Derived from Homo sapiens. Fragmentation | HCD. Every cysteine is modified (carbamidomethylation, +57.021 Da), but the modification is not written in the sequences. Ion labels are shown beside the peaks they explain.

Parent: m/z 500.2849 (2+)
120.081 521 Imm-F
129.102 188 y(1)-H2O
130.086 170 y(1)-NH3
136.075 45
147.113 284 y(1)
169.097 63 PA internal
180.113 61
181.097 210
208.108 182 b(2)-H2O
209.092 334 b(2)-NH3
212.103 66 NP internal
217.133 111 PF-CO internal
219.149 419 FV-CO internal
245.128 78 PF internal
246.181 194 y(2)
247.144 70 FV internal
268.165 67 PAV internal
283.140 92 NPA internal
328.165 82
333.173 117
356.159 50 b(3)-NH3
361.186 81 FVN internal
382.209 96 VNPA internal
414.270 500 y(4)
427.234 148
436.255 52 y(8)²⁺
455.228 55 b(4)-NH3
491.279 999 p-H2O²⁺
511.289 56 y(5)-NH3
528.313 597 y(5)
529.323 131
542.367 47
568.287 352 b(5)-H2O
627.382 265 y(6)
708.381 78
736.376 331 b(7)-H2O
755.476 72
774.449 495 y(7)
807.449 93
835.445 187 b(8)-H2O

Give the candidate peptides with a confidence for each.
QPFVNPAVK
Estimated confidence: 0.99
Also possible: none close

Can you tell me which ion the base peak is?
Assignment for m/z 491.279: p-H2O²⁺, i.e. the whole peptide after loss of water.

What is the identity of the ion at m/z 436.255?
mz=436.255; ion=y(8)²⁺; description=the last 8 residues (PFVNPAVK), charge 2+

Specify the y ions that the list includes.
y1, y2, y4, y5, y6, y7 and y8.